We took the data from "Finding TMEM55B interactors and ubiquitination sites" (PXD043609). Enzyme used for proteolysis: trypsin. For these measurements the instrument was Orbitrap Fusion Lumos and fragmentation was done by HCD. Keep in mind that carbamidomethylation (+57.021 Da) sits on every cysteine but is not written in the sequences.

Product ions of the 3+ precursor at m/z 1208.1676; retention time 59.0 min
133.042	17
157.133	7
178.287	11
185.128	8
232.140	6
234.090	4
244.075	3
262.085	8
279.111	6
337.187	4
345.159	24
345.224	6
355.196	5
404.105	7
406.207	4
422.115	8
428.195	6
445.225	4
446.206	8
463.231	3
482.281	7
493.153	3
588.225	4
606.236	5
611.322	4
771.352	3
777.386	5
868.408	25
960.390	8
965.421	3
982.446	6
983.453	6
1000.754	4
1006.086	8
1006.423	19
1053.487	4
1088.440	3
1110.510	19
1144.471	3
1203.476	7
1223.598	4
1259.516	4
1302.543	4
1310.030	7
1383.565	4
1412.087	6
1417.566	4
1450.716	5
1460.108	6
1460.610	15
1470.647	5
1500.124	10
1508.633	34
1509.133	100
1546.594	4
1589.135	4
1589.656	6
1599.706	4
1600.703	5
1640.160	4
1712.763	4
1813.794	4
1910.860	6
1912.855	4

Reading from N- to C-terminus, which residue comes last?
Arginine, written R.

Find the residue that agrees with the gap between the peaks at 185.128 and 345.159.
The step is 160.031; cysteine (C) with carbamidomethylation has residue mass 160.031 and matches it.

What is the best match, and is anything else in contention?
AICTCPPGFTGGACDQ(+0.98)DVDECSIGANPCEHLGR
Probability: 85%
Other possibilities: something unlisted (15%)

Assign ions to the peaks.
imm. C(cam) = 133.042; a2 = 157.133; b2 = 185.128; y2 = 232.140; internal CT-CO = 234.090; internal CT-H2O = 244.075; internal CT = 262.085; b3 = 345.159; y3 = 345.224; internal CTC-H2O = 404.105; internal CTC = 422.115; b4-H2O = 428.195; b4 = 446.206; y4 = 482.281; b5-H2O = 588.225; b5 = 606.236; y5 = 611.322; y6 = 771.352; y7 = 868.408; y8-NH3 = 965.421; y8 = 982.446; y8 13C = 983.453; y9 = 1053.487; y10 = 1110.510; b11-H2O = 1144.471; y11 = 1223.598; y23++ = 1259.516; y24++ = 1310.030; y25++ = 1383.565; y26++ = 1412.087; y27++ = 1460.610; y13 = 1470.647; y28-H2O++ = 1500.124; y28++ = 1509.133; y29++ = 1589.135; y14 = 1599.706; y14 13C = 1600.703; y16 = 1813.794

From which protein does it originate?
Neurogenic locus notch homolog protein 3 (NOTCH3, Q9UM47), residues 375 to 407.

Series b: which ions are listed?
b2, b3, b4 and b5.

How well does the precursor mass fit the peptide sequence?
By calculation the m/z is 1208.1635, which means an error of +3.4 ppm.

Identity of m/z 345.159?
m/z 345.159 is b3: the first 3 residues (AIC), charge 1+.